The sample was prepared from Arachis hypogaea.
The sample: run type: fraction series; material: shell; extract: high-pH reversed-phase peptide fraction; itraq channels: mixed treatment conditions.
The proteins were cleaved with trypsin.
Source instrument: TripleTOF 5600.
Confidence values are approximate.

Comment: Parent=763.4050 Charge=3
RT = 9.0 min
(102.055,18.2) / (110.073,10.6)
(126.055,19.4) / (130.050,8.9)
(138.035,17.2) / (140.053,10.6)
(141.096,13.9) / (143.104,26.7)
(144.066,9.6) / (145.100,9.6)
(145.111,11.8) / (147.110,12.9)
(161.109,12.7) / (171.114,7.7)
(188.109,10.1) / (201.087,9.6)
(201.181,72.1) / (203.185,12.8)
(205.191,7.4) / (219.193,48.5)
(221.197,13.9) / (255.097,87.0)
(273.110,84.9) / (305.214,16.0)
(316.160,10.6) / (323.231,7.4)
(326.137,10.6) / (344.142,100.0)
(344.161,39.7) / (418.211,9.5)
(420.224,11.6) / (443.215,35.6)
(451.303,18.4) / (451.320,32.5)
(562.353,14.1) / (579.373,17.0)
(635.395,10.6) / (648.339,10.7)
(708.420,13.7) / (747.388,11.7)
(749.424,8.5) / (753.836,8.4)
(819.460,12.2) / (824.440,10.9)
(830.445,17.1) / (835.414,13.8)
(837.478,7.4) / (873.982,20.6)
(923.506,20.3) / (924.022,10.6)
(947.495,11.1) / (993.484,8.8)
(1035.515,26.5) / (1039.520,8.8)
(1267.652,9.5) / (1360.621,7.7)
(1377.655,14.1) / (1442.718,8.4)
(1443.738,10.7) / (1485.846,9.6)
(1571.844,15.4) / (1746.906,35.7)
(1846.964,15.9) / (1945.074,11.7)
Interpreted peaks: y1 +K[iTRAQ8plex] = 451.320, y2 +Q = 579.373, y3 +E = 708.420, y4 +E = 837.478, y5^2 +K[iTRAQ8plex] = 635.395, y7 +SE = 1485.846, y9^2 +SS = 830.445, y10 +S = 1746.906, y10^2 = 873.982, y11^2 +V = 923.506, y12 +V = 1945.074, b1 +[Acetyl]-T = 144.066, b2 +E = 273.110, b3 +A = 344.142, b4 +V = 443.215, y2-NH3 = 562.353, y4-H2O = 819.460, b2-H2O = 255.097, b3-H2O = 326.137, internal AV = 171.114, internal EA = 201.087, imm. E = 102.055, whole tag = 305.214
Rank 1: [Acetyl]-TEAVVSSSSEK[iTRAQ8plex]EEQK[iTRAQ8plex]
Assignment confidence: 0.99
Mods: acetylation on the N-terminus, an iTRAQ 8-plex tag on K11 and an iTRAQ 8-plex tag on K15 | Error: -3.2 ppm | Explained intensity: 49% | Backbone bonds with an ion: 12 of 14 | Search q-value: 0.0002 | Observed mass: 2287.193 Da